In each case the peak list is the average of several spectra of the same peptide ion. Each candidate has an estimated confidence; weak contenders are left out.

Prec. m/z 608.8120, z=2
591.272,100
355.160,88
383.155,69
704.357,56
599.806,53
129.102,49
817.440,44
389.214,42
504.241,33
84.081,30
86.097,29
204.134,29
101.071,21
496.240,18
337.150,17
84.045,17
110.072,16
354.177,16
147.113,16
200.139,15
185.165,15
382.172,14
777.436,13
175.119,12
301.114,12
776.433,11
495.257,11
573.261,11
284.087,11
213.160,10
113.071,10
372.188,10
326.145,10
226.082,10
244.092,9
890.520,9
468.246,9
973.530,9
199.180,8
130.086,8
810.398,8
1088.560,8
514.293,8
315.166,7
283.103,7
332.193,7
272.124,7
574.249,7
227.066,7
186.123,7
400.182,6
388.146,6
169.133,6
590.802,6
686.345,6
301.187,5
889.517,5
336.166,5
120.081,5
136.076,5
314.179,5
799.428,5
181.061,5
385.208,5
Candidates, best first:
1. QN(+0.98)GVLISN(+0.98)GQGK (confidence 99%)
Modified residues: deamidation on N2 and deamidation on N8
Protein: Large ribosomal subunit assembly factor BipA (bipA, P0DTT0)
Protein positions: 484-495
Organism: Escherichia coli
Assignments: immonium Q-NH3 = 84.045, immonium K-NH3 = 84.081, immonium L/I = 86.097, a1+ = 101.071, y1-H2O+ = 129.102, y1-NH3+ = 130.086, y1+ = 147.113, internal VL-CO = 185.165, y2-H2O+ = 186.123, y2+ = 204.134, internal VL = 213.160, b2-H2O+ = 226.082, b2-NH3+ = 227.066, b2+ = 244.092, internal N(+0.98)GV = 272.124, b3-H2O+ = 283.103, b3-NH3+ = 284.087, b3+ = 301.114, y3-H2O+ = 314.179, y3-NH3+ = 315.166, y3+ = 332.193, y4-NH3+ = 372.188, b4-H2O+ = 382.172, b4-NH3+ = 383.155, internal N(+0.98)GVL = 385.208, internal SN(+0.98)GQ = 388.146, y4+ = 389.214, b4+ = 400.182, b5-H2O+ = 495.257, b5-NH3+ = 496.240, y5+ = 504.241, y6-H2O+ = 573.261, y6-NH3+ = 574.249, y6+ = 591.272, precursor-H2O++ = 599.806, y7-H2O+ = 686.345, y7+ = 704.357, y8-H2O+ = 799.428, b8-H2O+ = 810.398, y8+ = 817.440, y10+ = 973.530, y11+ = 1088.560

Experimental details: Sample from Escherichia coli. Fragmentation was carried out by HCD.